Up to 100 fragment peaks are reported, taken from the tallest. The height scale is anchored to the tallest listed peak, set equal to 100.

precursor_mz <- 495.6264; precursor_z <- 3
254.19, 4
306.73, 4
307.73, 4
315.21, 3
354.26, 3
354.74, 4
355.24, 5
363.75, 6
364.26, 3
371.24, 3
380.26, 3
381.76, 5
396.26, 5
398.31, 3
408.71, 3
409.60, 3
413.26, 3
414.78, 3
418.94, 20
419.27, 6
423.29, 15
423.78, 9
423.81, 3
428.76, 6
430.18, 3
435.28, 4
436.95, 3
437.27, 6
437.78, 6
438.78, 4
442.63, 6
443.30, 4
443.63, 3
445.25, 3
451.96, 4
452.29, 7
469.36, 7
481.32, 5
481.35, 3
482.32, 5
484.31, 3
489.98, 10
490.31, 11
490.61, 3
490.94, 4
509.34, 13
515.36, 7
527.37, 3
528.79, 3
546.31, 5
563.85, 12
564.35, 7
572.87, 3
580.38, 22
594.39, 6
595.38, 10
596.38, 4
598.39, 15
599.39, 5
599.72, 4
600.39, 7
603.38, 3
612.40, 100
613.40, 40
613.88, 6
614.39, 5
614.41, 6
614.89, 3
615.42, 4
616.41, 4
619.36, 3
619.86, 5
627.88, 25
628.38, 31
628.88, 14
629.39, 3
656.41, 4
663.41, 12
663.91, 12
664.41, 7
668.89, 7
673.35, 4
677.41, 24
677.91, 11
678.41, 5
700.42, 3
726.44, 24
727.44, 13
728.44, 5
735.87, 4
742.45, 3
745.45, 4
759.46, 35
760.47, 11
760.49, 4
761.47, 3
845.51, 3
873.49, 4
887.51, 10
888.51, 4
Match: RKLAEQFPRQVL 99%
Mods: none
Elemental formula: C67H113N21O17
Theoretical neutral mass: 1483.8623 Da
Intensity explained: 49%
Bonds covered: 9 of 11
Protein match: Transcription factor BTF3 homolog 4 (BTF3L4, Q96K17)
Position in protein: 114-125
Measured neutral mass: 1483.857 Da
Annotation: 398.31: b3, 418.94: b10^3+, 469.36: b4, 489.98: p-18^3+, 515.36: y4, 563.85: b9^2+, 580.38: b5-18, 595.38: y5-17, 596.38: y5-17 isotope, 598.39: b5, 599.39: b5 isotope, 612.40: y5, 613.40: y5 isotope, 627.88: b10^2+, 677.41: b11^2+, 726.44: b6, 727.44: b6 isotope, 759.46: y6, 760.47: y6 isotope, 873.49: b7, 887.51: y7, 888.51: y7 isotope

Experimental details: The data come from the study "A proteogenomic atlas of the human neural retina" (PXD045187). Species: Homo sapiens. Retina homogenised, reduced/alkylated, in-solution digestion with trypsin, chymotrypsin or LysC+AspN; Evosep One C18 (30 samples/day), timsTOF Pro 2, positive mode dda-PASEF. The sample: material: neural retina; clinical group: healthy (no visual impairment). The proteins had been digested by chymotrypsin. Spectra were acquired on timsTOF Pro 2. Fragment tolerance: 0.5 m/z.